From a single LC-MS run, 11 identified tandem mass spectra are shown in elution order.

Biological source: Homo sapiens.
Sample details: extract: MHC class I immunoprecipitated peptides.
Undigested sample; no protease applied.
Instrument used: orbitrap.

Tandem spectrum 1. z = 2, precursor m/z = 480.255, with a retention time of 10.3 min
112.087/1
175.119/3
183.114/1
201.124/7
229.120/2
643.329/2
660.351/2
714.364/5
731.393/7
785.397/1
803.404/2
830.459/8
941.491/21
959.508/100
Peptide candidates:
1) EVAGSGGARR - probable
Theoretical neutral mass: 958.4944 Da
Share of listed intensity explained: 85%
Observed mass: 958.495 Da
Fragment matches: parent 959.508; y9 830.459; y8 731.393; a2 201.124; y8-NH3 714.364; y1 175.119; y7 660.351; y7-NH3 643.329; b2 229.120; b9 785.397; imm R-NH3 112.087

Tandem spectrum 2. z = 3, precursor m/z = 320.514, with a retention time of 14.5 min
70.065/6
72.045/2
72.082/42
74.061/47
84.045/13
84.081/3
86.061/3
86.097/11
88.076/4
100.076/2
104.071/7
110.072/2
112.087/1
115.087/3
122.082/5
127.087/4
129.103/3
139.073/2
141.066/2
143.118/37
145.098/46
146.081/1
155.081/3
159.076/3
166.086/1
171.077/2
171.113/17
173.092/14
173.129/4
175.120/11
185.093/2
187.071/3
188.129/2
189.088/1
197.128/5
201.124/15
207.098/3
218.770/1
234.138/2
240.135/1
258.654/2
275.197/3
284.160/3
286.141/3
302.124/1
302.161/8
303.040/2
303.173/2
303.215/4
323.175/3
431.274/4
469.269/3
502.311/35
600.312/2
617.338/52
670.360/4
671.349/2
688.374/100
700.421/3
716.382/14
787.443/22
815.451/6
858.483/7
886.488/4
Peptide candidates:
1) TAVADAQKR - confident
Theoretical neutral mass: 958.5196 Da
Share of listed intensity explained: 76%
Observed mass: 958.520 Da
Fragment matches: y6 688.374; y5 617.338; a1 74.061; a2 145.098; imm V 72.082; int. AV-CO 143.118; y4 502.311; y7 787.443; int. AV 171.113; b2 173.092; imm Q-NH3 84.045; y1 175.120; y8 858.483; y3 431.274; y2 303.215; y6-H2O 670.360; int. AD 187.071; imm K-NH3 84.081; int. AD-CO 159.076; b2-H2O 155.081; int. VAD 286.141; y6-NH3 671.349; y5-NH3 600.312; imm R-NH3 112.087

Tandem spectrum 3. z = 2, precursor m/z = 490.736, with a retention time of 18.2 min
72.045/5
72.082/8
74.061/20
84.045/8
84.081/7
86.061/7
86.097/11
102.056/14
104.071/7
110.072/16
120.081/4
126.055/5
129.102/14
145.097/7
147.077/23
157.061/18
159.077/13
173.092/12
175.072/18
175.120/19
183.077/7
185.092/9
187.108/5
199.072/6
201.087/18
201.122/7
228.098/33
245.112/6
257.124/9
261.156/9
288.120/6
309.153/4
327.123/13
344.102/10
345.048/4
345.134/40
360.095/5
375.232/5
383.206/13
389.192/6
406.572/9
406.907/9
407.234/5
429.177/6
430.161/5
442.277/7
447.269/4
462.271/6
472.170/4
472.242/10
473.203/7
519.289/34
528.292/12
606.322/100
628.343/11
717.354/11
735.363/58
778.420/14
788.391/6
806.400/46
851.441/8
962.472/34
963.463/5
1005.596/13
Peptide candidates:
1) SSAESGSSLR - confident
Theoretical neutral mass: 979.4571 Da
Share of listed intensity explained: 54%
Observed mass: 979.457 Da
Fragment matches: y6 606.322; y7 735.363; y8 806.400; y5 519.289; b3-H2O 228.098; a2 147.077; y1 175.120; b2 175.072; int. AE 201.087; b2-H2O 157.061; imm E 102.056; int. SA 159.077; int. AE-CO 173.092; y7-H2O 717.354; imm L/I 86.097; imm E-H2O 84.045; int. AE-H2O 183.077; int. SL 201.122; y8-H2O 788.391; y4 462.271; int. SAE 288.120; y3 375.232

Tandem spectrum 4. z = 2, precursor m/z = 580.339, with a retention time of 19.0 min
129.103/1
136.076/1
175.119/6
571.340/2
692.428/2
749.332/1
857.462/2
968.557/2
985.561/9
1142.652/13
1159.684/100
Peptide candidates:
1) SSYIRIHKR - probable
Theoretical neutral mass: 1158.6622 Da
Share of listed intensity explained: 16%
Observed mass: 1158.663 Da
Fragment matches: b8 985.561; y1 175.119; parent-H2O++ 571.340; y5-NH3 692.428; b7 857.462; imm Y 136.076

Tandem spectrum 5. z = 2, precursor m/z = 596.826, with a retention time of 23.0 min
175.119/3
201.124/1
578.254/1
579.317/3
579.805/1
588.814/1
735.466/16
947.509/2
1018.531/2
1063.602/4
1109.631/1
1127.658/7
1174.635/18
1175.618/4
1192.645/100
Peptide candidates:
1) EVNDKRYLR - probable
Theoretical neutral mass: 1191.6360 Da
Share of listed intensity explained: 78%
Observed mass: 1191.637 Da
Fragment matches: parent 1192.645; y5 735.466; y8 1063.602; y1 175.119; b8 1018.531; y7-NH3 947.509; a2 201.124

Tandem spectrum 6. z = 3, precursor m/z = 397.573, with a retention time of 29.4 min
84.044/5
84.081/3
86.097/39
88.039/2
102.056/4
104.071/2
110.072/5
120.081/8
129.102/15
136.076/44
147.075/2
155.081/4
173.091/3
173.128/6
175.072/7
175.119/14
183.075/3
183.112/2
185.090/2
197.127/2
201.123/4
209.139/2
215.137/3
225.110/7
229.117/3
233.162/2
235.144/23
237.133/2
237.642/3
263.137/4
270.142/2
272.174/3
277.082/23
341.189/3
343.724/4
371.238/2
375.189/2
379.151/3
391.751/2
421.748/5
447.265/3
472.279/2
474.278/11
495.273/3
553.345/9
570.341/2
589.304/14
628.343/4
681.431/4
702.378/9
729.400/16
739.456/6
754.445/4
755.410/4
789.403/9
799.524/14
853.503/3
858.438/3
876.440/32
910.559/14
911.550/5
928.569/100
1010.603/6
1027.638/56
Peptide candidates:
1) YVELVQRKR - probable
Theoretical neutral mass: 1189.6931 Da
Share of listed intensity explained: 57%
Observed mass: 1189.697 Da
Fragment matches: y7 928.569; y8 1027.638; imm Y 136.076; imm L/I 86.097; a2 235.144; y7-H2O 910.559; y6 799.524; y1 175.119; y8-NH3 1010.603; y7-NH3 911.550; imm E-H2O 84.044; imm E 102.056; int. VE-CO 201.123; y5++ 343.724; b2 263.137; imm K-NH3 84.081; int. VE 229.117; y4-NH3 570.341; y6-NH3++ 391.751

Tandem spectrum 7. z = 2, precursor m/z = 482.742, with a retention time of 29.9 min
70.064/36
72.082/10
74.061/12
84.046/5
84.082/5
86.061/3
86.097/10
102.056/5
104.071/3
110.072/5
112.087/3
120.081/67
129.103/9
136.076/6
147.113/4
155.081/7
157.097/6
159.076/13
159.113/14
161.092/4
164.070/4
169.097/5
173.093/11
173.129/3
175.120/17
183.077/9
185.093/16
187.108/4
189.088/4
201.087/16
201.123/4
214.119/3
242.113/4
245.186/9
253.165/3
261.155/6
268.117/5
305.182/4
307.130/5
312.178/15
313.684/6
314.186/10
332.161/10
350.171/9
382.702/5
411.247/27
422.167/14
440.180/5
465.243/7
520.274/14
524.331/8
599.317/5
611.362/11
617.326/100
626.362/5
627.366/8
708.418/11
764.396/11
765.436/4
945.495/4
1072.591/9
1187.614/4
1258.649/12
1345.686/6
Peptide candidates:
1) EAFPSQGTK - confident
Theoretical neutral mass: 963.4662 Da
Share of listed intensity explained: 53%
Observed mass: 963.469 Da
Fragment matches: y6 617.326; imm F 120.081; imm P 70.064; int. PS 185.093; b2 201.087; y5 520.274; int. GT 159.076; imm T 74.061; a2 173.093; y7 764.396; int. FPS 332.161; b2-H2O 183.077; y1-H2O 129.103; int. PS-CO 157.097; y7++ 382.702; imm E-H2O 84.046; y6-H2O 599.317; imm K-NH3 84.082; a1 102.056; y1 147.113; y3 305.182
Probably co-isolated: EAGPSIVHR (2+), giving y1 175.120; y2 312.178; y3 411.247; y4 524.331; y5 611.362; y6 708.418; y7 765.436

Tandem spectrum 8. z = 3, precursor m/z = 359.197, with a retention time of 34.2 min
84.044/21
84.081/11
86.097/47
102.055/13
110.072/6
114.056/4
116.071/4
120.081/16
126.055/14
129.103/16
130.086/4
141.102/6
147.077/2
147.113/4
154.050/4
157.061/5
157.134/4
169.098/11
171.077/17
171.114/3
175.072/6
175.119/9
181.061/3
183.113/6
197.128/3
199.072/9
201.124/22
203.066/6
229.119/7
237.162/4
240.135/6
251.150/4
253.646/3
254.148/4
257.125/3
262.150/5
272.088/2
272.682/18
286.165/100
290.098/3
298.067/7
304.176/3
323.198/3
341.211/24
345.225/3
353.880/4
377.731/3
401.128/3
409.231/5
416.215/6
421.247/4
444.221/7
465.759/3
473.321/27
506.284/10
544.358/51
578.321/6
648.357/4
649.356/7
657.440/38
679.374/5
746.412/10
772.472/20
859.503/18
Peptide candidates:
1) ESSDLAGRLK - confident
Theoretical neutral mass: 1074.5669 Da
Share of listed intensity explained: 45%
Observed mass: 1074.569 Da
Fragment matches: y5 544.358; imm L/I 86.097; y6 657.440; y4 473.321; imm E-H2O 84.044; y7 772.472; y8 859.503; y5++ 272.682; y1-H2O 129.103; a1 102.055; imm K-NH3 84.081; b2-H2O 199.072; y1 147.113; y4++ 237.162; y1-NH3 130.086; y8-H2O++ 421.247; y7-H2O++ 377.731; int. SSD 290.098; b4-H2O 401.128; int. SSD-H2O 272.088

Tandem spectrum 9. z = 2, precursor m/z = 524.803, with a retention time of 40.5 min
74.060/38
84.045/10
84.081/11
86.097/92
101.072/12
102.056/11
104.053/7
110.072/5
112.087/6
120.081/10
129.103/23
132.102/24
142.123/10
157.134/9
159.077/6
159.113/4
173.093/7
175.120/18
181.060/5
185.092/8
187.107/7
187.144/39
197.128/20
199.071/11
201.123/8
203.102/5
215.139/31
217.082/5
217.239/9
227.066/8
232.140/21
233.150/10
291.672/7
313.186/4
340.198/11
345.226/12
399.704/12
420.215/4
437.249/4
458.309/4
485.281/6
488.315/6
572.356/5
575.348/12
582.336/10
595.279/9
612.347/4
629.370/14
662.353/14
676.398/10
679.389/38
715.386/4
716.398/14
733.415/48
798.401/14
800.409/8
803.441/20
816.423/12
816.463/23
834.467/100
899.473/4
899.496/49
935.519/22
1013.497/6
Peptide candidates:
1) ITTGTSTIVR - confident
Theoretical neutral mass: 1047.5924 Da
Share of listed intensity explained: 50%
Observed mass: 1047.591 Da
Fragment matches: y8 834.467; imm L/I 86.097; y7 733.415; a2 187.144; imm T 74.060; b2 215.139; y8-H2O 816.463; y9 935.519; b2-H2O 197.128; y1 175.120; y7-NH3 716.398; y5 575.348; y6 676.398; int. TT-H2O 185.092; y4 488.315; int. TG 159.077; imm R-NH3 112.087; int. TT 203.102
Probably co-isolated: EDSSGNLLGR (2+), giving y2 232.140; y3 345.226; y4 458.309; y6 629.370; y8 803.441

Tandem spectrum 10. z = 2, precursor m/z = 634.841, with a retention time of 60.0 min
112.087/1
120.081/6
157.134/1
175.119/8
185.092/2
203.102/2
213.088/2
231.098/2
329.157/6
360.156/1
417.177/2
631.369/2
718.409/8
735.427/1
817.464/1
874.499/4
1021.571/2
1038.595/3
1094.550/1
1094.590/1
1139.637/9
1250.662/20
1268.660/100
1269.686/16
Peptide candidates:
1) ETFGVSGRFLR - probable
Theoretical neutral mass: 1267.6673 Da
Share of listed intensity explained: 27%
Observed mass: 1267.667 Da
Fragment matches: y10 1139.637; y1 175.119; y6-NH3 718.409; imm F 120.081; y8-NH3 874.499; y9 1038.595; b2-H2O 213.088; y9-NH3 1021.571; b4-H2O 417.177; b2 231.098; a2 203.102; y5-NH3 631.369; b3-H2O 360.156; y7-NH3 817.464; imm R-NH3 112.087; y6 735.427

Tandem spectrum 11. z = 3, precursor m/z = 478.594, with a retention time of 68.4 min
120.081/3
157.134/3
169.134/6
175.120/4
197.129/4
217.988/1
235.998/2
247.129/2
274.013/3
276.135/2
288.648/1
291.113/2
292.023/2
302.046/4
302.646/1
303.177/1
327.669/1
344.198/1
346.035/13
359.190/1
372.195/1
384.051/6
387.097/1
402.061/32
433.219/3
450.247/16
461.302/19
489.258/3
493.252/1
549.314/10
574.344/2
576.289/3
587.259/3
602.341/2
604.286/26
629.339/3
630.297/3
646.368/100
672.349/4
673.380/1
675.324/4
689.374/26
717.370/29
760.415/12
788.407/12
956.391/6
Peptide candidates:
1) DFRGQLAPVFQR - confident
Theoretical neutral mass: 1432.7575 Da
Share of listed intensity explained: 70%
Observed mass: 1432.760 Da
Fragment matches: y5 646.368; b6 717.370; b5 604.286; a6 689.374; y3 450.247; b7 788.407; a7 760.415; y4 549.314; int. PV-CO 169.134; y1 175.120; int. PV 197.129; int. FRGQ 489.258; imm F 120.081; y5-NH3 629.339; a5 576.289; b5-NH3 587.259; y3-NH3 433.219; int. FQ 276.135; b5++ 302.646; y2 303.177; b6++ 359.190; int. PVF 344.198